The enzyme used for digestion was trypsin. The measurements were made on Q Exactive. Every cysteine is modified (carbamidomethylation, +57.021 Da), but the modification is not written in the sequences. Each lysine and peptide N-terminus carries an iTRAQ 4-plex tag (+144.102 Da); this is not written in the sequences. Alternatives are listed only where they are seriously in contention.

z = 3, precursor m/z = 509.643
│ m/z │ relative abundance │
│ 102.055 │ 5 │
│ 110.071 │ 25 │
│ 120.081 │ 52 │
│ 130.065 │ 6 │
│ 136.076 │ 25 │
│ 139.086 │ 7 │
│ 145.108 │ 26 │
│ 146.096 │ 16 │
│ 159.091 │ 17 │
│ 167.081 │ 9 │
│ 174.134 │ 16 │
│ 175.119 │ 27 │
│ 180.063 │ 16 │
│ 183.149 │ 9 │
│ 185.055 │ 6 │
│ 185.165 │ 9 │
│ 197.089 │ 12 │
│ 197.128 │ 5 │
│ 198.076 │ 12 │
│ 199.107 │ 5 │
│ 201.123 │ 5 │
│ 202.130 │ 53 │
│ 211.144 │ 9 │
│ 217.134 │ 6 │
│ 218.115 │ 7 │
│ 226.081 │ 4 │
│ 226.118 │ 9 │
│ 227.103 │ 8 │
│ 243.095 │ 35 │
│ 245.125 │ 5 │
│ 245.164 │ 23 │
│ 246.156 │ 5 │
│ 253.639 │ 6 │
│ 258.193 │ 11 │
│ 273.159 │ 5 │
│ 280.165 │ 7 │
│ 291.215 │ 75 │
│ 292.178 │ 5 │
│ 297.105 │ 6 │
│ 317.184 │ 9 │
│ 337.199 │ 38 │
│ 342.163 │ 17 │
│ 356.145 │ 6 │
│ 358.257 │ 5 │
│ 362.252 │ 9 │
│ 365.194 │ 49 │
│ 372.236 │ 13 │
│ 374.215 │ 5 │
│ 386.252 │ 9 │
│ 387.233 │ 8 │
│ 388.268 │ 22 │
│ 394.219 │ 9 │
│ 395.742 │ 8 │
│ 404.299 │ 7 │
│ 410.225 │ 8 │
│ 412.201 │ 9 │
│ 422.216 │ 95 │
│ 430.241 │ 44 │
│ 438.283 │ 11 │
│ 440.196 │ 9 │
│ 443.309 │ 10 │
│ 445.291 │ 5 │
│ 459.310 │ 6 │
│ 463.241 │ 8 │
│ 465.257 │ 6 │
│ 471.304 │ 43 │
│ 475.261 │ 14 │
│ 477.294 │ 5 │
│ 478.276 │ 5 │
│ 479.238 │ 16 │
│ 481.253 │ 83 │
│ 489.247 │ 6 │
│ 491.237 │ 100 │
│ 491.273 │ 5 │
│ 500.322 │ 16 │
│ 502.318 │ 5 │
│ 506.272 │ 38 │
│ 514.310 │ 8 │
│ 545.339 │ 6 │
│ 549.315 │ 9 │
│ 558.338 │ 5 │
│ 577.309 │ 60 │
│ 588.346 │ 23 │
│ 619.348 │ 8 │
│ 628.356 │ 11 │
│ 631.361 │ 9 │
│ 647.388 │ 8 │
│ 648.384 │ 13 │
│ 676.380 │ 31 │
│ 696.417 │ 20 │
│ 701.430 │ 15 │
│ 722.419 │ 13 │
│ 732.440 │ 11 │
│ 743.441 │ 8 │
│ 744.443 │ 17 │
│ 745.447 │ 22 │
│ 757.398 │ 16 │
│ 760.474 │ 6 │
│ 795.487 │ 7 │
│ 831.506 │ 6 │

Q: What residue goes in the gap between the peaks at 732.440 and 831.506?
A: A residue mass of 99.068, that of valine (V), matches the observed gap of 99.066.

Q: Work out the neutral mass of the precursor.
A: Result 1525.907 Da; calc: (m/z − 1.00728) × 3.

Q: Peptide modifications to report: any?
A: Nope.

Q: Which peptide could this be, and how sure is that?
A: {"LNVPQVLLPFSR": "99%"}

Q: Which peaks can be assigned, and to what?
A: 120.081 F immonium, 145.108 cleaved tag, 175.119 y1, 245.125 y2-NH3, 253.639 y4++, 258.193 b1, 372.236 b2, 443.309 a3, 471.304 b3, 489.247 y4-NH3, 506.272 y4, 696.417 b5, 732.440 y6, 795.487 b6, 831.506 y7

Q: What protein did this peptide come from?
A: Nuclear pore membrane glycoprotein 210-like (Nup210l, Q9D2F7), residues 35 to 46.